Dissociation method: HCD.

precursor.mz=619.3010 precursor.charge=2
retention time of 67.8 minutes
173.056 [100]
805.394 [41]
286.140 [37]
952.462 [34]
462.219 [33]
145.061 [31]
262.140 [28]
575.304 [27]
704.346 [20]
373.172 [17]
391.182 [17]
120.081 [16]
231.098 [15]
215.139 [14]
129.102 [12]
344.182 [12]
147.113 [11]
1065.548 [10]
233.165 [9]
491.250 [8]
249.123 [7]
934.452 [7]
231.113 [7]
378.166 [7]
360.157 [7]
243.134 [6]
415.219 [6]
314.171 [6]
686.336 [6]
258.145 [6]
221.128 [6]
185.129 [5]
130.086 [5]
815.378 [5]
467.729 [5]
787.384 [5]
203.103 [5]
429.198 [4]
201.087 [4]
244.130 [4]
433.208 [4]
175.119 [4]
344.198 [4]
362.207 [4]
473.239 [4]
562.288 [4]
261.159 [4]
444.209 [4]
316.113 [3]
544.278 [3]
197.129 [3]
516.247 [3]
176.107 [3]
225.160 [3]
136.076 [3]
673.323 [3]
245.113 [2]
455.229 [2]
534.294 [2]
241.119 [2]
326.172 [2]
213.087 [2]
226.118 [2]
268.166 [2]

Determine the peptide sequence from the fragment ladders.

The neutral mass of the precursor (m/z 619.3010, 2+) is 1236.587 Da.

Here is the y series, read from the C-terminus and starting from water plus a proton (19.018):
y1 147.113: +128.095 = K
y2 262.140: +115.027 = D
y3 391.182: +129.042 = E
y4 462.219: +71.037 = A
y5 575.304: +113.085 = L/I
y6 704.346: +129.042 = E
y7 805.394: +101.048 = T
y8 952.462: +147.068 = F
y9 1065.548: +113.086 = L/I
Remaining mass between the last y ion and MH+: 172.05 = a gap (could be D + G, in either order)

The b series is read from the N-terminus and starts from a proton (1.007):
b? 173.056: +172.049 = a gap (could be D + G, in either order)
b? 286.140: +113.084 = L/I
b? 433.208: +147.068 = F

From these steps alone: [gap 172.049]LFTELAEDK. Leu and Ile weigh the same, so both are written L.

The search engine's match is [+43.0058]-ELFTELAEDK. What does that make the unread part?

172.049: [+43.0058]-E, 172.048 by calculation
The whole peptide comes to 1236.587 Da, against 1236.587 measured.

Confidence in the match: very high, 99%
Peak labels: {"Imm-F": 120.081, "y1-H2O": 129.102, "y1-NH3": 130.086, "a1": 145.061, "y1": 147.113, "b1": 173.056, "int(LA)": 185.129, "int(AE)": 201.087, "int(TE-CO)": 203.103, "int(TE-H2O)": 213.087, "int(EL-CO)": 215.139, "int(FT-CO)": 221.128, "int(TE)": 231.098, "int(FT-H2O)": 231.113, "int(LF-CO)": 233.165, "int(EL)": 243.134, "y2-H2O": 244.130, "y2-NH3": 245.113, "int(FT)": 249.123, "a2": 258.145, "int(LF)": 261.159, "y2": 262.140, "b2": 286.140, "int(ELA)": 314.171, "int(AED)": 316.113, "int(TEL-H2O)": 326.172, "int(TEL)": 344.182, "int(LFT-H2O)": 344.198, "int(FTE-H2O)": 360.157, "int(LFT)": 362.207, "y3-H2O": 373.172, "int(FTE)": 378.166, "y3": 391.182, "int(TELA)": 415.219, "int(LAED)": 429.198, "b3": 433.208, "y4-H2O": 444.209, "y4": 462.219, "y8-H2O++": 467.729, "int(LFTE)": 491.250, "b4-H2O": 516.247, "y5": 575.304, "y6-H2O": 686.336, "y6": 704.346, "y7-H2O": 787.384, "y7": 805.394, "y8-H2O": 934.452, "y8": 952.462, "y9": 1065.548}